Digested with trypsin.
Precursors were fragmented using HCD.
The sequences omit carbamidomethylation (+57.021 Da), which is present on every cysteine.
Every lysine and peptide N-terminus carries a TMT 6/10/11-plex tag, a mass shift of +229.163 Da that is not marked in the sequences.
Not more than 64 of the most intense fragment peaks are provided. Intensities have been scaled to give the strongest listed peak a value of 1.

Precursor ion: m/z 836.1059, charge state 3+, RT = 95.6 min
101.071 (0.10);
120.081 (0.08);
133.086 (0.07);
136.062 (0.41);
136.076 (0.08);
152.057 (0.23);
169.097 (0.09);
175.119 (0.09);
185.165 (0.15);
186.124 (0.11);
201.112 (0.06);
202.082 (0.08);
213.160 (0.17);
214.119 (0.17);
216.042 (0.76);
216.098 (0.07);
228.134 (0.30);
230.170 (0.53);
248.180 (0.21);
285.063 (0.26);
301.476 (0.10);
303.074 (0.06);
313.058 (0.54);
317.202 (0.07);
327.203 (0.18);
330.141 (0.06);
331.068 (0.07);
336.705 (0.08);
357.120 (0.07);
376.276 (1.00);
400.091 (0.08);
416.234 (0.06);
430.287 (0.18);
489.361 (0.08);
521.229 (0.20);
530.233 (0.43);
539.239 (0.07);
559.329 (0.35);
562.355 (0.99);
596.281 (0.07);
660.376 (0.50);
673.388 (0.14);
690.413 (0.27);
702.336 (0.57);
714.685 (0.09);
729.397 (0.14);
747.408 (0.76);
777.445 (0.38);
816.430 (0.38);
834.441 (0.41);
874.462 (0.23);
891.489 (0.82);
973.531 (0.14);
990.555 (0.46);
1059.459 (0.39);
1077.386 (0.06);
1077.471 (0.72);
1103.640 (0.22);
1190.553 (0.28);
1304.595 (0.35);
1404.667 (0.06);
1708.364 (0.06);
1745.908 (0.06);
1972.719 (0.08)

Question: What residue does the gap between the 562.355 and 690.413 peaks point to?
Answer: Gap: 128.058 | Match: glutamine (Q) | Residue mass: 128.059

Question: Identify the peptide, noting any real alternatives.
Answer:
1. SLETSSY[Phospho]LNVLVNSQWK - secure, 99%

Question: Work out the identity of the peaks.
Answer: 376.276 is y1 | 562.355 is y2 | 690.413 is y3 | 777.445 is y4 | 891.489 is y5 | 990.555 is y6 | 1103.640 is y7 | 317.202 is b1 | 430.287 is b2 | 559.329 is b3 | 660.376 is b4 | 747.408 is b5 | 834.441 is b6 | 1077.471 is b7 | 1190.553 is b8 | 1304.595 is b9 | 673.388 is y3-NH3 | 874.462 is y5-NH3 | 973.531 is y6-NH3 | 729.397 is b5-H2O | 816.430 is b6-H2O | 1059.459 is b7-H2O | 185.165 is internal VL-CO | 186.124 is internal NV-CO | 202.082 is internal NS | 213.160 is internal VL | 214.119 is internal NV | 216.098 is internal SQ | 228.134 is internal LN | 303.074 is internal SY[Phospho]-CO | 313.058 is internal SY[Phospho]-H2O | 327.203 is internal LNV | 330.141 is internal NSQ | 331.068 is internal SY[Phospho] | 357.120 is internal Y[Phospho]L | 101.071 is Q immonium | 136.076 is Y immonium | 216.042 is Y(ph) immonium | 230.170 is whole tag

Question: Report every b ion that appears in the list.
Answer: b1, b2, b3, b4, b5, b6, b7, b8 and b9.

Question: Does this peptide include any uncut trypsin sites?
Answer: None were missed.

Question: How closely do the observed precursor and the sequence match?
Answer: Against the calculated m/z of 836.1047, the error is +1.5 ppm.

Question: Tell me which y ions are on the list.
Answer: y1, y2, y3, y4, y5, y6 and y7.